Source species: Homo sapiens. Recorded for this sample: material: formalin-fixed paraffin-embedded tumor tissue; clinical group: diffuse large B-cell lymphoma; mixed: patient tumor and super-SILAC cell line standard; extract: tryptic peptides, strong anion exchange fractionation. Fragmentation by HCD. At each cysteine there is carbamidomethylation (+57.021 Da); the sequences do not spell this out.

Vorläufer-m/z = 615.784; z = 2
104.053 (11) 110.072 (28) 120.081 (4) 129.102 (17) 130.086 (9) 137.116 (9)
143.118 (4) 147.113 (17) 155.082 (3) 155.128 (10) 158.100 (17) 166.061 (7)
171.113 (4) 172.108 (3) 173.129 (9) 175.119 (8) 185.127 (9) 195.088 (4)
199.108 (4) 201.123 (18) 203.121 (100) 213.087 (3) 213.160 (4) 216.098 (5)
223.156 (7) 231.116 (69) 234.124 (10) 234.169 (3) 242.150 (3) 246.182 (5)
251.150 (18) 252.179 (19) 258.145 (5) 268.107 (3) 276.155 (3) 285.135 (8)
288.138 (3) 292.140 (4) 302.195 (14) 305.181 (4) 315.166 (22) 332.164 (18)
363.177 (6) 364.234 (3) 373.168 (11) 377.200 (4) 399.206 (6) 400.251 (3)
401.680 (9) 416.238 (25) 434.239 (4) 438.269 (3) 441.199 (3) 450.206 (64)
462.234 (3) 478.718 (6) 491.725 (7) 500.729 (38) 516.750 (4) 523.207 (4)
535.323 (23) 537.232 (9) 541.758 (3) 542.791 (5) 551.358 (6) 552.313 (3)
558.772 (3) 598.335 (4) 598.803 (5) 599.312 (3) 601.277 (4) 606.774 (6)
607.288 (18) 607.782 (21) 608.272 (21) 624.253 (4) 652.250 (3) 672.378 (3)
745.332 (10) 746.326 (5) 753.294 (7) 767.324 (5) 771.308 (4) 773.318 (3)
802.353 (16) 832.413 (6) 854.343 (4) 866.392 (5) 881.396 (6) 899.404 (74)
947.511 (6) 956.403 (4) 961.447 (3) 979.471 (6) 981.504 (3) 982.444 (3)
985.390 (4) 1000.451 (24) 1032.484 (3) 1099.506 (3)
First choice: MVTPGHACTQ(+0.98)K
Certainty: very high, 99%
Other possibilities: none found
Molecular formula: C50H83N15O17S2; From protein: Fructose-bisphosphate aldolase A (ALDOA, P04075); Protein positions: 233-243; Order not fixed by the main ion series: M1-V2
Identified fragments:
| m/z | ion |
|---|---|
| 147.113 | y1 |
| 276.155 | y2 |
| 377.200 | y3 |
| 537.232 | y4 |
| 608.272 | y5 |
| 745.332 | y6 |
| 373.168 | y6²⁺ |
| 802.353 | y7 |
| 401.680 | y7²⁺ |
| 899.404 | y8 |
| 450.206 | y8²⁺ |
| 1000.451 | y9 |
| 500.729 | y9²⁺ |
| 231.116 | b2 |
| 332.164 | b3 |
| 129.102 | y1-H2O |
| 130.086 | y1-NH3 |
| 258.145 | y2-H2O |
| 881.396 | y8-H2O |
| 441.199 | y8-H2O²⁺ |
| 982.444 | y9-H2O |
| 491.725 | y9-H2O²⁺ |
| 203.121 | a2 |
| 606.774 | p-H2O²⁺ |
| 155.082 | int(PG) |
| 171.113 | int(TP-CO) |
| 173.129 | int(VT-CO) |
| 195.088 | int(GH) |
| 199.108 | int(TP) |
| 201.123 | int(VT) |
| 292.140 | int(PGH) |
| 363.177 | int(PGHA) |
| 523.207 | int(PGHAC) |
| 624.253 | int(PGHACT) |
| 104.053 | immonium M |
| 110.072 | immonium H |